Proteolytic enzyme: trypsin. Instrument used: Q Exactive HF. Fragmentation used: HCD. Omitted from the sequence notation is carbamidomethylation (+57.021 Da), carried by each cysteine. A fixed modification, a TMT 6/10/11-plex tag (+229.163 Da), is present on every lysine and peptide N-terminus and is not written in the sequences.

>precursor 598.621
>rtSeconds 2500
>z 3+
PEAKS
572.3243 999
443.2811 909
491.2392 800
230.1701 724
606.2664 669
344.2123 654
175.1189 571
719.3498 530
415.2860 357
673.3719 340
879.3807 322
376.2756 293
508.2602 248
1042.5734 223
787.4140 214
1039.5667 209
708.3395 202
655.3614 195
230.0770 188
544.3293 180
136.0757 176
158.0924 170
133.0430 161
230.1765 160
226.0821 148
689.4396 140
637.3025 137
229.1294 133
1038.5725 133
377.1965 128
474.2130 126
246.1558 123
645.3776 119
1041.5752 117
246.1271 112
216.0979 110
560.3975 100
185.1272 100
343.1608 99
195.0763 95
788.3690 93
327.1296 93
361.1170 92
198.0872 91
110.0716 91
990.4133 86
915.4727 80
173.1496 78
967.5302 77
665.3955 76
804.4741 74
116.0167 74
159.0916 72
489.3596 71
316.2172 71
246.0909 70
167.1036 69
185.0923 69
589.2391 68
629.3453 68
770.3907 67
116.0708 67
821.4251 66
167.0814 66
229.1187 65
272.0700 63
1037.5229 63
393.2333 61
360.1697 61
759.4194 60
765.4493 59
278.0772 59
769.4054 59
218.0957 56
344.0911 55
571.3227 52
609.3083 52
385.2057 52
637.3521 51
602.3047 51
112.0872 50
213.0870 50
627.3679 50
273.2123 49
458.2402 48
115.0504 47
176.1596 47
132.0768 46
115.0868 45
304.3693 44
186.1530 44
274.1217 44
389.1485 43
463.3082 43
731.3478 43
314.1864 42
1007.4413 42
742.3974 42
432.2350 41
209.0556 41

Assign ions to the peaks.
immonium R-NH3 = 112.09, immonium C(cam) = 133.04, y1-NH3 = 158.09, y1 = 175.12, int. TN-H2O = 198.09, int. TN = 216.10, int. NM-CO = 218.10, int. VE = 229.12, y2-NH3 = 229.13, int. DN = 230.08, cleaved tag = 230.17, int. NM = 246.09, int. CL-CO = 246.13, y2 = 246.16, int. CL = 274.12, a1 = 316.22, int. LDN = 343.16, b1 = 344.21, y3-NH3 = 360.17, int. DNM = 361.12, y3 = 377.20, int. CLD = 389.15, a2 = 415.29, b2 = 443.28, y4-NH3 = 474.21, y4 = 491.24, a3 = 544.33, b3 = 572.32, y5-NH3 = 589.24, y5 = 606.27, a4 = 645.38, b4-H2O = 655.36, b4 = 673.37, y6 = 719.35, a5 = 759.42, b5-H2O = 769.41, b5-NH3 = 770.39, b5 = 787.41, y7 = 879.38, b6 = 915.47, y8-NH3 = 990.41, y8 = 1007.44

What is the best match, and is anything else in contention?
  NVETNQCLDNMAR, 99%